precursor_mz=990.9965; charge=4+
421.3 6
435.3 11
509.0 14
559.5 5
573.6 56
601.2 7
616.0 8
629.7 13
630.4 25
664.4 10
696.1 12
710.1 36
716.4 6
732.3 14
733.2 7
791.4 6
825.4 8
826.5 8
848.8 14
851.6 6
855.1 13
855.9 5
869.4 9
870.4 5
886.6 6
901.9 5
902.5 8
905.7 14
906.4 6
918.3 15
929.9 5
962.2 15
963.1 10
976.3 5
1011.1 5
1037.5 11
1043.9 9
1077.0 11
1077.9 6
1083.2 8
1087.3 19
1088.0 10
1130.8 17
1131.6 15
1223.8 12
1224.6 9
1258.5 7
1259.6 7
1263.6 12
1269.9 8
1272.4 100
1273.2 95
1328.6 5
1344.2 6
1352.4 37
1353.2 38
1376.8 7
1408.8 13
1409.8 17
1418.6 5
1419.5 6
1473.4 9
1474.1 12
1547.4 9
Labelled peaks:
825.4: y7
1037.5: y9 +PD
855.1: y13^2
905.7: y14^2 +T
962.2: y15^2 +L
1043.9: y16^2 +Y
696.1: y16^3
1087.3: y17^2 +S
1130.8: y18^2 +S
1223.8: y19^2 +W
1272.4: y20^2 +P
848.8: y20^3
1352.4: y21^2 +C(cam)
901.9: y21^3
1408.8: y22^2 +I
1473.4: y23^2 +E
601.2: b3 +(tmt)-QEN
732.3: b4 +M
869.4: b5 +H
435.3: b5^2
509.0: b6^2 +F
1258.5: b8 +EI
629.7: b8^2
1418.6: b9 +C(cam)
710.1: b9^2
1376.8: y10-18
1011.1: b14-18^2
573.6: b7^2 or a3
733.2: b4 M+1
870.4: b5 M+1
Best match: (tmt)-QENMHFEIC(cam)PWSSYLTGAWK(tmt)PDTEHAVIR (prob. 99%)
Calculated mass: 3959.9493 Da
Error: +1.9 ppm
Intensity explained: 55%
Backbone bonds with an ion: 16 of 28
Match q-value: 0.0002
Taxon: Homo sapiens
Measured neutral mass: 3959.957 Da
Order taken from the database: Q1-N3, G17-K20, P21-D22, T23-R29

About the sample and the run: Material from Homo sapiens was analysed. Urea lysis, reduction/alkylation, methanol/chloroform precipitation, LysC/trypsin digestion, TMT 11-plex labelling, high-pH reversed-phase fractionation into 24 pooled fractions; nanoLC 190 min gradient on Orbitrap Fusion Lumos. The sample: run type: fraction series; strain: Jurkat; material: cells; health: T-cell acute lymphoblastic leukemia cell line; time: 4 hours; tmt channels: vehicle (DMSO) x3, ALV1 1 µM, ALV2 1 µM; fraction: 4. Digested with trypsin. Instrument: Orbitrap Fusion Lumos; fragmentation: CID. The fragment scans are low resolution (about ±0.5 m/z).